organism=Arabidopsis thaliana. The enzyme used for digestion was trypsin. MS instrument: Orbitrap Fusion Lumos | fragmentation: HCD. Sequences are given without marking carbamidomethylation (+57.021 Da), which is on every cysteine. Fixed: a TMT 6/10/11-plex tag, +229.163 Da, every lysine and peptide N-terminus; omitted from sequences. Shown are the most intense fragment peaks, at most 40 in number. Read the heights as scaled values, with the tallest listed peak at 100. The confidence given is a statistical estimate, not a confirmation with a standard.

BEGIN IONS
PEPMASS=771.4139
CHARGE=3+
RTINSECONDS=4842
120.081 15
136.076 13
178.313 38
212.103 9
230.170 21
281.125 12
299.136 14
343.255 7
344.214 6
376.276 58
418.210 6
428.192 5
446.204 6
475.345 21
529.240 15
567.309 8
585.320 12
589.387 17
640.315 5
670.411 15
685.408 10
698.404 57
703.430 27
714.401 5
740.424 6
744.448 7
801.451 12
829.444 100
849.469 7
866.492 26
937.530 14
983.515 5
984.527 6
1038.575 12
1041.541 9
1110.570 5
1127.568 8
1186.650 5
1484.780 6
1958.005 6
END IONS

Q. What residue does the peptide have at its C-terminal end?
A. Lysine, K.

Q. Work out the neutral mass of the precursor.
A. That works out to 2311.220 Da: (m/z − 1.00728) × 3.

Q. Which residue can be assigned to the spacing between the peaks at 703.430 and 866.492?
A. The step is 163.062; tyrosine (Y) has residue mass 163.063 and matches it.

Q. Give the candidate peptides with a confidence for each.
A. {"NGPSLMPGGSFTAYNNVK": "90%"}

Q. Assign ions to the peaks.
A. 376.28: y1, 475.35: y2, 589.39: y3, 703.43: y4, 866.49: y5, 937.53: y6, 1038.58: y7, 344.21: b1, 585.32: b4, 698.40: b5, 829.44: b6, 983.52: b8, 1127.57: b10, 849.47: y5-NH3, 567.31: b4-H2O, 670.41: a5, 801.45: a6, 212.10: internal PGG, 299.14: internal PGGS, 446.20: internal PGGSF, 120.08: imm F, 136.08: imm Y, 230.17: intact tag

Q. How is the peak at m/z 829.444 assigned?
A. Ion: b6. m/z: 829.444. Corresponds to the first 6 residues (NGPSLM), charge 1+.

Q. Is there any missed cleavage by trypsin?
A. None were missed.

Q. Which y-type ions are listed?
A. y1, y2, y3, y4, y5, y6 and y7.